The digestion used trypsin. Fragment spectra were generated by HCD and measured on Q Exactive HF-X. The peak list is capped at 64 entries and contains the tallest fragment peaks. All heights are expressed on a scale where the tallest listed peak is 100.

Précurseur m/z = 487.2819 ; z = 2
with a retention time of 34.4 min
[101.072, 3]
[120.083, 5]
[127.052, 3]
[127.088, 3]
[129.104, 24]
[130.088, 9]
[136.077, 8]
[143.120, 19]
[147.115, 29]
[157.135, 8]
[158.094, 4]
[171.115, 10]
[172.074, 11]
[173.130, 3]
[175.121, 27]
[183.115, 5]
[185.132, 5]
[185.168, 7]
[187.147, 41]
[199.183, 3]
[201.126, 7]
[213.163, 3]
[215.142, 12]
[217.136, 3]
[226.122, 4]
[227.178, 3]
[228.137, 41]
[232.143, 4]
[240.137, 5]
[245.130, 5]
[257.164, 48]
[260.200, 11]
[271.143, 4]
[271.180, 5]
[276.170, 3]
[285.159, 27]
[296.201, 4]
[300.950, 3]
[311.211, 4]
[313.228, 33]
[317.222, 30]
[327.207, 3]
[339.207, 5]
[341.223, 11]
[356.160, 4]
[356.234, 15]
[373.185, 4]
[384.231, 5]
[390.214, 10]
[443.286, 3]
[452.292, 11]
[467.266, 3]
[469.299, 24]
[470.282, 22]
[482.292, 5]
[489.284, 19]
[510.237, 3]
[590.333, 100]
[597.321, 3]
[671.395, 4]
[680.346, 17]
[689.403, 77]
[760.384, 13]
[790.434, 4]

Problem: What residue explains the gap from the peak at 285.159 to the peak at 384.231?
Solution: Gap of 99.072 observed, consistent with residue mass 99.068 for valine (V).

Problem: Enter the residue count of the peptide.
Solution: Length: 10 residues.

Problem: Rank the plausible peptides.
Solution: GGGLVTVNTR
Probability correct: 99%

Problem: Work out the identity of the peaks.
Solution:
mz,ion
158.094,y1-NH3
172.074,b3
175.121,y1
228.137,GGL internal
257.164,a4
276.170,y2
285.159,b4
327.207,GGLV internal
356.234,a5
373.185,y3-NH3
384.231,b5
390.214,y3
467.266,b6-H2O
489.284,y4
590.333,y5
671.395,y6-H2O
689.403,y6

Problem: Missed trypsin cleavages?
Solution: No, none.